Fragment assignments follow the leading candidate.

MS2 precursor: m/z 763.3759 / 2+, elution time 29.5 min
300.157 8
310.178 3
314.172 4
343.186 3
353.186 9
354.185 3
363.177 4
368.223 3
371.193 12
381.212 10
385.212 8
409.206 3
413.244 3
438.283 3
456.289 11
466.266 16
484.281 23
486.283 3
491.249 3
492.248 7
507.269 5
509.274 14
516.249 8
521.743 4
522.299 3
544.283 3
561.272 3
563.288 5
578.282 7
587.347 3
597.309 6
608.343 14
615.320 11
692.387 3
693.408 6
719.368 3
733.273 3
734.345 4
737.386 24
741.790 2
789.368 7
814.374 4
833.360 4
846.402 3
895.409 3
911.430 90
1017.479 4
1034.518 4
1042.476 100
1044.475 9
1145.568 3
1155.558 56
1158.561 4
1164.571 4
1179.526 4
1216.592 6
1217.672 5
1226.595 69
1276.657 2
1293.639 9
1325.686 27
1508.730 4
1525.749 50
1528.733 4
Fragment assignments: 1042.476 (y8); 911.430 (y7); 1226.595 (y10); 1155.558 (y9); 1525.749 (p); 737.386 (y6); 484.281 (b5); 466.266 (b5-H2O); 509.274 (y4); 608.343 (y5); 371.193 (b4); 615.320 (b6); 381.212 (y3); 353.186 (b4-H2O); 300.157 (b3); 578.282 (y9^2); 789.368 (b7); 492.248 (y4-NH3); 597.309 (b6-H2O); 1017.479 (b9); 521.743 (y8^2); 310.178 (y2)
ID: EAVALMC[Propionamide]EVQAYK
Reliability: probable
Competing matches: nothing close
Elemental formula: C66H108N16O21S2 | Intensity explained: 73% | Measured neutral mass: 1524.737 Da | Order taken from the database: E1-V3, Y12-K13

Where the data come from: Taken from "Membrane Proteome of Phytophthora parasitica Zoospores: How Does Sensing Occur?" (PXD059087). Taxonomy: Phytophthora nicotianae. Sample conditions: material: zoospore flagella membrane fraction; time: zoospore stage; medium: V8 liquid medium, then 2% water agar for 7 days, zoospores released in water; extract: membrane-enriched (Mem-PER), SDS-PAGE gel band in-gel tryptic digest. The peptides come from proteins digested with trypsin. Acquisition was done on timsTOF Pro.